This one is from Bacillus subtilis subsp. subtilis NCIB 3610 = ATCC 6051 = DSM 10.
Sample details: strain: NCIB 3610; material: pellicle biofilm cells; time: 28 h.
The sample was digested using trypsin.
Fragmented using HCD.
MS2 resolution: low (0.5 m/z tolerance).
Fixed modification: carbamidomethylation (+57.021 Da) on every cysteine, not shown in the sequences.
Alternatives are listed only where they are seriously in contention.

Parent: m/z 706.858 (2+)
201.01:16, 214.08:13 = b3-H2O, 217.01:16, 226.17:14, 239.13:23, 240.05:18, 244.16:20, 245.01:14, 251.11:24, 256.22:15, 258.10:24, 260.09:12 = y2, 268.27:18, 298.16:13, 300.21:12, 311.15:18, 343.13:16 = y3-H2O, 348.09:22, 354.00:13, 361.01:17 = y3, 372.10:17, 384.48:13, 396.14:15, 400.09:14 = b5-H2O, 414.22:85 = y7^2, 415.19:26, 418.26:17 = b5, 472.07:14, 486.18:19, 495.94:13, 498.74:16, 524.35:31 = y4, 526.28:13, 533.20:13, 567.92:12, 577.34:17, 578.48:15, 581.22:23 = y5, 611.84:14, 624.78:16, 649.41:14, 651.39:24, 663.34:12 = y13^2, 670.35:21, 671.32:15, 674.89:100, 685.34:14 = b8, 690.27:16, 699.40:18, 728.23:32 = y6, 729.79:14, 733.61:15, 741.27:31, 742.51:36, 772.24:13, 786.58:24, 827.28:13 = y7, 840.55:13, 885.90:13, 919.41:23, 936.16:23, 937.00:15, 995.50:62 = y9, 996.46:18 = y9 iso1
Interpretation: SSGGEPAVFGYTLK (0.99)
Mods: none; Formula: C64H97N15O21; Protein match: Signal peptidase I W (sipW, P54506); Residues: 28-41; Species: Bacillus subtilis; Residues whose order the peaks leave open: S2-E5, P6-A7, L13-K14